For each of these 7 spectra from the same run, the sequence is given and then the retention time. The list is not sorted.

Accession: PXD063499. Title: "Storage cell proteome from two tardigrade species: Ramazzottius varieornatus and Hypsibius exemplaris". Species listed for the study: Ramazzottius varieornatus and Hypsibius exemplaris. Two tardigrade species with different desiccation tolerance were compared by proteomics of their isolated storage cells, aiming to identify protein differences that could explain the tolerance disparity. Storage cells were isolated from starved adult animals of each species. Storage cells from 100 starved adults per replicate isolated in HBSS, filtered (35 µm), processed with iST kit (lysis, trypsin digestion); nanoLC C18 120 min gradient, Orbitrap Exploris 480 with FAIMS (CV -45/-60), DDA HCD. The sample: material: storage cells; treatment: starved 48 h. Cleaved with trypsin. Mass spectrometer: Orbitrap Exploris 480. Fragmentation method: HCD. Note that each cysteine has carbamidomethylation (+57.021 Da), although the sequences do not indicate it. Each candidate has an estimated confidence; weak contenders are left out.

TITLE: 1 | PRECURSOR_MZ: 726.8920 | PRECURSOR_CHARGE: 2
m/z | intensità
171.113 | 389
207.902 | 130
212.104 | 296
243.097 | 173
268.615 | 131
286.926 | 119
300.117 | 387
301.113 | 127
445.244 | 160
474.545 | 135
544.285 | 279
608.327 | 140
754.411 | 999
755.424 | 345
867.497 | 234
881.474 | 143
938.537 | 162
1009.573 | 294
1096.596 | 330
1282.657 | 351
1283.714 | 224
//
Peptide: AVGESAAIPLAYYK
P(correct): 0.99
Labelled peaks: y4+ (544.29), y6+ (754.41), y7+ (867.50), y8+ (938.54), y9+ (1009.57), y10+ (1096.60), y12+ (1282.66), b2+ (171.11), int PLAY (445.24)
Eluted at 80.7 min

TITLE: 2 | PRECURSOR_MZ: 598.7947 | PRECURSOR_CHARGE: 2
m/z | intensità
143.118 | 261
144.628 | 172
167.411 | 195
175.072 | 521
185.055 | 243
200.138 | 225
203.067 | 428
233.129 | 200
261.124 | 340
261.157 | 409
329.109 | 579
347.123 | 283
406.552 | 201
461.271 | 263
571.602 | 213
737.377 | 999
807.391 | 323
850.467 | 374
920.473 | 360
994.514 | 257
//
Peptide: DSGSIFESINK
P(correct): 0.99
Labelled peaks: y2+ (261.16), y4+ (461.27), y6+ (737.38), y7+ (850.47), y9+ (994.51), b2+ (203.07), b4+ (347.12), y8-NH3+ (920.47), b2-H2O+ (185.06), b4-H2O+ (329.11), a2+ (175.07)
Eluted at 78.2 min

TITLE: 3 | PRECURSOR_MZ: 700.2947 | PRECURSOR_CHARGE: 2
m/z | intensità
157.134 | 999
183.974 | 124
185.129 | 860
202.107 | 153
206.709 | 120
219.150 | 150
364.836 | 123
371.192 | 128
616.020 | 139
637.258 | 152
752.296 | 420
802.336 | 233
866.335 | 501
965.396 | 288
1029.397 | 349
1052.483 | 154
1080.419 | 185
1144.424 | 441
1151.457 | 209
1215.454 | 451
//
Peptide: ALADYNDADM[+15.9949]ER
P(correct): 0.99
Labelled peaks: y5+ (637.26), y6+ (752.30), y7+ (866.34), y8+ (1029.40), y9+ (1144.42), y10+ (1215.45), b2+ (185.13), b4+ (371.19), y7-CH4SO+ (802.34), y8-CH4SO+ (965.40), y9-CH4SO+ (1080.42), y10-CH4SO+ (1151.46), a2+ (157.13)
Eluted at 46.2 min

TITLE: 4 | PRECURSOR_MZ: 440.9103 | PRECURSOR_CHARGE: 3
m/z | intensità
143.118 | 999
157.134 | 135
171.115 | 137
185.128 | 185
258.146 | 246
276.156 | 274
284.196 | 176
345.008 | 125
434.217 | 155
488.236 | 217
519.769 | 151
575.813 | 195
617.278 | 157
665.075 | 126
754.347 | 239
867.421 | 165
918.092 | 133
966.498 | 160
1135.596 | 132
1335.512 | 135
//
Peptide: GLLAVLHEPDEK
P(correct): 0.99
Labelled peaks: y2+ (276.16), y4+ (488.24), y5+ (617.28), y6+ (754.35), y7+ (867.42), y7++ (434.22), y8+ (966.50), y10++ (575.81), b2+ (171.12), b3+ (284.20), y2-H2O+ (258.15), a2+ (143.12), int LA-CO (157.13), int LA (185.13)
Eluted at 71.0 min

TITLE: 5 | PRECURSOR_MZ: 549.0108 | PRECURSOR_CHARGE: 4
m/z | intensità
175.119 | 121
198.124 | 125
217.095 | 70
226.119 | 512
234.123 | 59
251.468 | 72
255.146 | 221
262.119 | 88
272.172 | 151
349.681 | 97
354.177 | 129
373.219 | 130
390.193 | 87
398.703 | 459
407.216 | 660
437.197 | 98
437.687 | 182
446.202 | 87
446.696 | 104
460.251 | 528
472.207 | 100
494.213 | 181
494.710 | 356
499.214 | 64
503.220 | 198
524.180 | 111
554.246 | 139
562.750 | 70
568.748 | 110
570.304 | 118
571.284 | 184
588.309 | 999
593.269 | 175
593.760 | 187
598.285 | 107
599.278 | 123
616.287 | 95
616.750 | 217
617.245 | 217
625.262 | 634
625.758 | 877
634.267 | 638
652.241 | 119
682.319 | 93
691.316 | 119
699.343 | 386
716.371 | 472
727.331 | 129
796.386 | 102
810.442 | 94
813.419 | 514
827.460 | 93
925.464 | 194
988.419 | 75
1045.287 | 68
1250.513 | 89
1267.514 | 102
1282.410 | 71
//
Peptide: QHNHVQM[+15.9949]NFDIPQQSTPR
P(correct): 0.99
Labelled peaks: y1+ (175.12), y2+ (272.17), y3+ (373.22), y4+ (460.25), y5+ (588.31), y6+ (716.37), y7+ (813.42), y7++ (407.22), b5+ (616.29), b7++ (446.20), b8++ (503.22), b10+ (1267.51), b10++ (634.27), y2-NH3+ (255.15), y5-H2O+ (570.30), y5-NH3+ (571.28), y6-NH3+ (699.34), y6-H2O++ (349.68), y7-NH3+ (796.39), y7-NH3++ (398.70), b4-H2O+ (499.21), b5-H2O+ (598.29), b5-NH3+ (599.28), b6-NH3+ (727.33), b7-H2O++ (437.20), b7-NH3++ (437.69), b8-NH3+ (988.42), b8-H2O++ (494.21), b8-NH3++ (494.71), b10-NH3+ (1250.51), b10-H2O++ (625.26), b10-NH3++ (625.76), int PQ-CO (198.12), int PQ (226.12), int NF-CO (234.12), int NF (262.12), int PQQ (354.18), int M[+15.9949]NFD (524.18)
Eluted at 43.2 min

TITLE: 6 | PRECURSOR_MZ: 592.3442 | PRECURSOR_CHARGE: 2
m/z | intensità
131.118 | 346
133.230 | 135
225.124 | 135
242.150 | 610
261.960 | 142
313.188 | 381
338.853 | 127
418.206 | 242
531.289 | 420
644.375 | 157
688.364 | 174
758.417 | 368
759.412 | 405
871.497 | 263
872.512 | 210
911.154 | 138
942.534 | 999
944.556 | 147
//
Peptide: LQAINLLGGER
P(correct): 0.99
Labelled peaks: y4+ (418.21), y5+ (531.29), y6+ (644.38), y7+ (758.42), y8+ (871.50), y9+ (942.53), b2+ (242.15), b3+ (313.19), b2-NH3+ (225.12)
Eluted at 81.2 min

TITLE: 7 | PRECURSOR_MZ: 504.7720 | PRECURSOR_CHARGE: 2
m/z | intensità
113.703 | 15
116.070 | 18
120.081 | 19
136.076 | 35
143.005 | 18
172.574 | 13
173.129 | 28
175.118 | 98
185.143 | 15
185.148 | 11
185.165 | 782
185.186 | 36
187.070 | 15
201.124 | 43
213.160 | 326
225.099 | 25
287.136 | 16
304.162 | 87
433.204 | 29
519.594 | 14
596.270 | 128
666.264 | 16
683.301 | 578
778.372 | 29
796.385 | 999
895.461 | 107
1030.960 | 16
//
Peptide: LVISYEER
P(correct): 0.99
Labelled peaks: y1+ (175.12), y2+ (304.16), y3+ (433.20), y4+ (596.27), y5+ (683.30), y6+ (796.39), y7+ (895.46), b2+ (213.16), y2-NH3+ (287.14), y6-H2O+ (778.37), a2+ (185.17), int IS-CO (173.13), int IS (201.12), Y immonium (136.08)
Eluted at 57.4 min